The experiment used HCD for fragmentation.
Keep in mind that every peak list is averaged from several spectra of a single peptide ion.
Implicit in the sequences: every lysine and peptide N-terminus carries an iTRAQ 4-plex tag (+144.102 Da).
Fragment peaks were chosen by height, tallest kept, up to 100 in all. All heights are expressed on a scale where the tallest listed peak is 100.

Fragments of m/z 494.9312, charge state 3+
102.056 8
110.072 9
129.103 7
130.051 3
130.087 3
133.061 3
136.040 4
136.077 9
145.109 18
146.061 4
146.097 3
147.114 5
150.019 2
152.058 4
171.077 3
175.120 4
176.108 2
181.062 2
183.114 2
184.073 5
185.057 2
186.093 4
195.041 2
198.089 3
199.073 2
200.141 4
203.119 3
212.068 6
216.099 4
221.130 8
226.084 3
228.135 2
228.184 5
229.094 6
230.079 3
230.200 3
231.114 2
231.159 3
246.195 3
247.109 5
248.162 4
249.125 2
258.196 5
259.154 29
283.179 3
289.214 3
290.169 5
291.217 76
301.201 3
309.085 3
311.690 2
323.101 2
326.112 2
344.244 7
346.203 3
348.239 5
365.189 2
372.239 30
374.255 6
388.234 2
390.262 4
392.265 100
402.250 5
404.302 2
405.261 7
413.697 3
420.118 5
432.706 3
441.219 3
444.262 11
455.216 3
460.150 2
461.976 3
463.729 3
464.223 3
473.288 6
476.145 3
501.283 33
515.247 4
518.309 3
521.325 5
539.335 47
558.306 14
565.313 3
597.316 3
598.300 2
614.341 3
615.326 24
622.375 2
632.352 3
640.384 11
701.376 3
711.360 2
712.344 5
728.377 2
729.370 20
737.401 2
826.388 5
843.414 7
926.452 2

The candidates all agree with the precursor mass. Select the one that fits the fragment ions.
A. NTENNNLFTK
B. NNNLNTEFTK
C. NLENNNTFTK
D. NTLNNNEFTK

C: NLENNNTFTK. Match counts for b and y ions: 4 for A, 4 for B, 10 for C and 6 for D.

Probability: 0.99
Assigned peaks:
- y1 +K, 291.217
- y2 +T, 392.265
- y3 +F, 539.335
- y4 +T, 640.384
- b1 +N, 259.154
- b2 +L, 372.239
- b3 +E, 501.283
- b4 +N, 615.326
- b5 +N, 729.370
- b6 +N, 843.414
- y2-H2O, 374.255
- y3-H2O, 521.325
- y4-H2O, 622.375
- y4-H2O 2+, 311.690
- y5-NH3, 737.401
- b4-H2O, 597.316
- b4-NH3, 598.300
- b5-H2O, 711.360
- b5-NH3, 712.344
- b6-NH3, 826.388
- b7-H2O, 926.452
- a1, 231.159
- a2, 344.244
- a3, 473.288
- a5, 701.376
- internal NT-H2O, 198.089
- internal NT, 216.099
- internal TF-CO, 221.130
- internal NN, 229.094
- internal TF-H2O, 231.114
- internal TF, 249.125
- internal NTFT, 464.223
- imm. E, 102.056
- tag ion, 145.109